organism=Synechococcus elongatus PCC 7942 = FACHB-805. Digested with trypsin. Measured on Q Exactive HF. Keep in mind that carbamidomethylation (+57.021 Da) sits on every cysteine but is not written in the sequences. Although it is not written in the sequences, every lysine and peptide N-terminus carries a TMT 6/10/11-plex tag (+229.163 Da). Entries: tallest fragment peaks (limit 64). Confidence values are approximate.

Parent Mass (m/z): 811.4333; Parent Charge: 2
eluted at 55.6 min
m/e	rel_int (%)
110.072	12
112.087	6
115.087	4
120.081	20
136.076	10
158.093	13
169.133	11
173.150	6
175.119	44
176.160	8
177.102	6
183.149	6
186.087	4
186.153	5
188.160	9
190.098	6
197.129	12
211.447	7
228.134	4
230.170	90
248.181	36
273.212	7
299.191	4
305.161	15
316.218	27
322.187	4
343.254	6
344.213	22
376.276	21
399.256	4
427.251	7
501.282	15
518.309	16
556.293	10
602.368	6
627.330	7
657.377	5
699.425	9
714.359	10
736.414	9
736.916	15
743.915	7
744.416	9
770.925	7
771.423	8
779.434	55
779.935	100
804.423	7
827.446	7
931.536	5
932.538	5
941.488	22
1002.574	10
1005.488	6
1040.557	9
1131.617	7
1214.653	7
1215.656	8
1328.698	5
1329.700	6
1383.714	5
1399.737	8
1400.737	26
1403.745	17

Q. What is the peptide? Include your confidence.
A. {"NM(ox)EASLNVPVFR": 0.99}

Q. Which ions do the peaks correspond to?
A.
y1+ +R 175.119
y2+ +F 322.187
y4+ +PV 518.309
y8+ 931.536
y9+ +A 1002.574
y10+ +E 1131.617
b1+ +N 344.213
b7+ 1005.488
y1-NH3+ 158.093
y2-NH3+ 305.161
y4-NH3+ 501.282
y11-CH4SO+ 1214.653
b2-CH4SO+ 427.251
b3-CH4SO+ 556.293
b4-CH4SO+ 627.330
b5-CH4SO+ 714.359
b6-CH4SO+ 827.446
b7-CH4SO+ 941.488
b8-CH4SO+ 1040.557
a1+ 316.218
p-CH4SO++ 779.434
Imm-R-NH3 112.087
Imm-F 120.081
cleaved tag 230.170
p-CH4SO++ iso1 779.935
y8+ iso1 932.538
y11-CH4SO+ iso1 1215.656

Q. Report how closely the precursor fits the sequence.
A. Referenced to the computed m/z of 811.4321, the error is +1.5 ppm.

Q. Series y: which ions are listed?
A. y1, y2, y4, y8, y9 and y10.

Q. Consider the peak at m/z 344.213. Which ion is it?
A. What appears at m/z 344.213 is b1+, namely the first residue (N), charge 1+.